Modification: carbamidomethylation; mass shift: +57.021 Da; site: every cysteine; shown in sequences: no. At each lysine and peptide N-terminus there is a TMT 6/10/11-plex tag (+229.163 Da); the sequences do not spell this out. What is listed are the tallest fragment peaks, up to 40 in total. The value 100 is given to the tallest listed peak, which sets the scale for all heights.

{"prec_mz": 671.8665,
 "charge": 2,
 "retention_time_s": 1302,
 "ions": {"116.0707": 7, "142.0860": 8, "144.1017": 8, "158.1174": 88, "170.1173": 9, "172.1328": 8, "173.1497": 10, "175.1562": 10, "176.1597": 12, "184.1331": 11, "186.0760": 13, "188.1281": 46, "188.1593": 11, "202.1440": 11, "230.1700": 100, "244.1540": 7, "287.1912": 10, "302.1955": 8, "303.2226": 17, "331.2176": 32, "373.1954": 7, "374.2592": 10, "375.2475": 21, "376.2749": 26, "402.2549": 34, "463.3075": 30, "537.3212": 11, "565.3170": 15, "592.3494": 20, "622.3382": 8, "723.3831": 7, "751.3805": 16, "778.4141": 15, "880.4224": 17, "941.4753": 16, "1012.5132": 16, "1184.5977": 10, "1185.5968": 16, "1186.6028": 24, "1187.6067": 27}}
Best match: TAYGEESK
Assignment confidence: 99%
PTMs: only the fixed ones | Elemental formula: C53[13C]8H97N11[15N]2O20 | Bond coverage: 7 of 7 | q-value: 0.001 | From protein: Immunoglobulin-like and fibronectin type III domain-containing protein 1 (Igfn1, Q3KNY0) | Location: 1365-1372 | Taxon: Mus musculus | Precursor neutral mass: 1341.718 Da
Assigned peaks: [(230.1700, "intact tag"), (303.2226, "a(1)"), (331.2176, "b(1)"), (374.2592, "a(2)"), (376.2749, "y(1)"), (402.2549, "b(2)"), (463.3075, "y(2)"), (537.3212, "a(3)"), (565.3170, "b(3)"), (592.3494, "y(3)"), (622.3382, "b(4)"), (723.3831, "a(5)"), (751.3805, "b(5)"), (778.4141, "y(5)"), (880.4224, "b(6)"), (941.4753, "y(6)"), (1012.5132, "y(7)")]

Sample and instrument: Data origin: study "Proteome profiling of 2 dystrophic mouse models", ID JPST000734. Derived from Mus musculus. Experimental condition: strain: C57BL/6 background; material: tibialis anterior muscle; health: mixed: healthy and Duchenne muscular dystrophy models; multiplexed genotypes: wild type, mdx, mdx52 (3 mice each); fraction: IEF fraction 51. Protein digestion was performed with trypsin. Measured on Q Exactive (HCD).